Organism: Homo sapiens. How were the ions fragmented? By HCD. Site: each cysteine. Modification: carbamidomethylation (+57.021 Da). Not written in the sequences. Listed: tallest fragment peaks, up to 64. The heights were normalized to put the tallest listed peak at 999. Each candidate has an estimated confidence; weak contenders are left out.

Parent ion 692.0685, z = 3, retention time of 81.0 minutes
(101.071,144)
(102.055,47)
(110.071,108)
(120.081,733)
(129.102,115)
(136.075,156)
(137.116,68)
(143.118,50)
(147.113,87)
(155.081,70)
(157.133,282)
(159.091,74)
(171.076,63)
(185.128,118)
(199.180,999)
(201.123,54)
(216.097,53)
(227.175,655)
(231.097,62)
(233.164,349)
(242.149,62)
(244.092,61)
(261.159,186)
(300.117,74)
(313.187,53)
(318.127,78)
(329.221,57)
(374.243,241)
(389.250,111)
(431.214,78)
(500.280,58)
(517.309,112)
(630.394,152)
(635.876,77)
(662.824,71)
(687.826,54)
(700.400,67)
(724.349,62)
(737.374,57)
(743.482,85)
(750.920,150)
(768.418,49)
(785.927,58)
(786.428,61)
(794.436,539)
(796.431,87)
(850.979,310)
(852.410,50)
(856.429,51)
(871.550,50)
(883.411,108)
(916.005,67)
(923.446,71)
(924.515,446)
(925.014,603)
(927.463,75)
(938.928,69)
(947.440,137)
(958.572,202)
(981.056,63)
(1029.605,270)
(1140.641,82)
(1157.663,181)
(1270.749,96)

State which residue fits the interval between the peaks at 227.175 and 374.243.
It works out to 147.068, which fits phenylalanine (F) (residue mass 147.068).

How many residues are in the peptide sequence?
18 residues.

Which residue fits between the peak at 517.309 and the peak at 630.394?
For a gap of 113.085, the match is leucine or isoleucine (L/I), with residue mass 113.084.

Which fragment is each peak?
- y1 +K, 147.113
- y3 +NK, 389.250
- y4 +Q, 517.309
- y5 +L, 630.394
- y6 +I, 743.482
- y8 +SQ, 958.572
- y9 +A, 1029.605
- y10 +Q, 1157.663
- y11 +L, 1270.749
- y11++, 635.876
- y12++ +E, 700.400
- y13++ +T, 750.920
- y14++ +S, 794.436
- y15++ +L, 850.979
- y16++ +F, 924.515
- y17++ +L, 981.056
- b2 +LL, 227.175
- b3 +F, 374.243
- y1-H2O, 129.102
- y4-NH3, 500.280
- y10-NH3, 1140.641
- y14-NH3++, 785.927
- y16-NH3++, 916.005
- a2, 199.180
- internal-LS, 201.123
- internal-SQ, 216.097
- internal-TE, 231.097
- internal-LF-CO, 233.164
- internal-LQ, 242.149
- internal-LF, 261.159
- internal-STE-H2O, 300.117
- internal-LQA, 313.187
- internal-STE, 318.127
- internal-LSTE, 431.214
- immonium Q, 101.071
- immonium E, 102.055
- immonium F, 120.081
- y14-NH3++ M+1, 786.428
- y16++ M+1, 925.014

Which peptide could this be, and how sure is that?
{"LLFLSTELQASQILQNKK": "99%"}